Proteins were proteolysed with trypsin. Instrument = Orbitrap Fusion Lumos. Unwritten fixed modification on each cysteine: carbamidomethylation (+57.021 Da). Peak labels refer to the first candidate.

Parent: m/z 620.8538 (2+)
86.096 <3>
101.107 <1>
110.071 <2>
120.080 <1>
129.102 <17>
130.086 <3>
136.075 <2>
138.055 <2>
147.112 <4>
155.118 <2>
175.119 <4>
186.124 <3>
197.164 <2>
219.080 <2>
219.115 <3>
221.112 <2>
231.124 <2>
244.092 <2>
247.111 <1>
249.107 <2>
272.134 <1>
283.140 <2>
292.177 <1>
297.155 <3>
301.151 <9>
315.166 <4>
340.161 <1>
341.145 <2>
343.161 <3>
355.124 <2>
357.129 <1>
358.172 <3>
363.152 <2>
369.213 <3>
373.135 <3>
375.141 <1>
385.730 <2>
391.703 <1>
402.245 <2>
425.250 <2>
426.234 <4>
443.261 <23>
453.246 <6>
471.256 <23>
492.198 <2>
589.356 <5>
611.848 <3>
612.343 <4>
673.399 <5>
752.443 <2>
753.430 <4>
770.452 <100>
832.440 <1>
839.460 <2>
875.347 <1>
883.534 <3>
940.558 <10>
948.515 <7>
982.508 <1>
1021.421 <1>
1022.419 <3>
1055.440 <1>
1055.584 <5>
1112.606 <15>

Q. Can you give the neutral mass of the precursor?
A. 1239.693 Da, i.e. (m/z − 1.00728) × 2.

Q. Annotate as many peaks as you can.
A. 175.119 y1; 402.245 y3; 673.399 y6; 770.452 y7; 385.730 y7²⁺; 883.534 y8; 940.558 y9; 1055.584 y10; 1112.606 y11; 186.124 b2; 301.151 b3; 358.172 b4; 471.256 b5; 839.460 b9; 272.134 y2-NH3; 752.443 y7-H2O; 753.430 y7-NH3; 283.140 b3-H2O; 340.161 b4-H2O; 341.145 b4-NH3; 453.246 b5-H2O; 101.107 a1; 443.261 a5; 611.848 parent-H2O²⁺; 612.343 parent-NH3²⁺; 343.161 internal-GDGI; 369.213 internal-IPSA; 86.096 immonium L/I

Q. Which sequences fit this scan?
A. KGDGIPSAIINR [secure, 99%]

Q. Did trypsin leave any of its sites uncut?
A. No cut occurred after K1, so the count is 1.

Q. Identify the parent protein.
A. Outer membrane protein Omp28 (CTM58_08620, A0A2M8TW29), residues 100 to 111 (shared; other genes: 1).